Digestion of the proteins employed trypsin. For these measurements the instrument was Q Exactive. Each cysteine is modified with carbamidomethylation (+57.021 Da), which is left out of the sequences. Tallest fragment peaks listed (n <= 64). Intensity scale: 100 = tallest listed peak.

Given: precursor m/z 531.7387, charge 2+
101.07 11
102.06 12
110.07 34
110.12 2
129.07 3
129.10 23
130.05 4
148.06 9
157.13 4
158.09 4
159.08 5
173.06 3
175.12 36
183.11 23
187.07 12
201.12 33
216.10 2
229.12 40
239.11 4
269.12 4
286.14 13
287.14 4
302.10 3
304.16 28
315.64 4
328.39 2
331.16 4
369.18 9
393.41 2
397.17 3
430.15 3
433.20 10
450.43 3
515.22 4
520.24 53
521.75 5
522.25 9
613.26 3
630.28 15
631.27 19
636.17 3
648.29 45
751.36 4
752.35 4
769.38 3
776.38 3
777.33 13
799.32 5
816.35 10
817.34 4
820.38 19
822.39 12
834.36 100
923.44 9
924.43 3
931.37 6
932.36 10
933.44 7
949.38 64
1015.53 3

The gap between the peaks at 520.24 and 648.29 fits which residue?
The gap equals 128.05 and corresponds to glutamine (Q), which has a residue mass of 128.06.

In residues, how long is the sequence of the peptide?
The peptide is 9 residues long.

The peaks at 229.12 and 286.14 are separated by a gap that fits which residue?
gap=57.02; residue=glycine (G); residue mass=57.02

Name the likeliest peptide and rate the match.
LDGEQSEER
Confidence: very high

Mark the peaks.
- 101.07: Imm-Q
- 102.06: Imm-E
- 158.09: y1-NH3
- 159.08: int. GE-CO
- 173.06: int. DG
- 175.12: y1
- 187.07: int. GE
- 201.12: a2
- 216.10: int. QS
- 229.12: b2
- 286.14: b3
- 287.14: y2-NH3
- 302.10: int. DGE
- 304.16: y2
- 315.64: y5-H2O^2
- 397.17: b4-H2O
- 430.15: int. DGEQ
- 433.20: y3
- 520.24: y4
- 631.27: y5-NH3
- 648.29: y5
- 777.33: y6
- 816.35: y7-H2O
- 817.34: y7-NH3
- 834.36: y7
- 931.37: y8-H2O
- 932.36: y8-NH3
- 949.38: y8

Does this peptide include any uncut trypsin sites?
It has none.